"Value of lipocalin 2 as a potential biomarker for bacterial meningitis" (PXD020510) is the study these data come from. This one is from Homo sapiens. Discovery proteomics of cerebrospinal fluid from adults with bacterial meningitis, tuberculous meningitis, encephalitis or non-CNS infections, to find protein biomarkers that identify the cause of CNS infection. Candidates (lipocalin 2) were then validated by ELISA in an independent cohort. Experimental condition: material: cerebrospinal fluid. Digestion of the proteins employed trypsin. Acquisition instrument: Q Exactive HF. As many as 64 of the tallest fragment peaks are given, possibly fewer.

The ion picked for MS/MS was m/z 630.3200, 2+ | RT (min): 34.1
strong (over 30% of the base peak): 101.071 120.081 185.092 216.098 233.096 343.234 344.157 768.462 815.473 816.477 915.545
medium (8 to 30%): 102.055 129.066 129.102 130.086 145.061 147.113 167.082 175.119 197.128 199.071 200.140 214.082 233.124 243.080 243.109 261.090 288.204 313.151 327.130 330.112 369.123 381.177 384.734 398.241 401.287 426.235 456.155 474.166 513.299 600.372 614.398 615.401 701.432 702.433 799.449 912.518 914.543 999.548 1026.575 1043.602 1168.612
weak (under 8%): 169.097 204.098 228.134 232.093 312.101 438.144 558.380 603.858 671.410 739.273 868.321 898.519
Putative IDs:
- EMSGSPASGIPVK	near certain
Mods: none
Formula: C53H90N14O19S
Calculated monoisotopic mass: 1258.6227 Da
Fragment assignments:
- y3, 343.234
- y8, 768.462
- a2, 233.096
- int. ASG, 216.098
- y11, 999.548
- y1, 147.113
- y8^2+, 384.734
- a1, 102.055
- y6, 600.372
- b2, 261.090
- int. PASGI, 426.235
- y1-H2O, 129.102
- int. GSPA, 313.151
- b5-H2O, 474.166
- y10, 912.518
- b3-H2O, 330.112
- y1-NH3, 130.086
- int. SGS-H2O, 214.082
- b2-H2O, 243.080
- int. SGS, 232.093
- y7, 671.410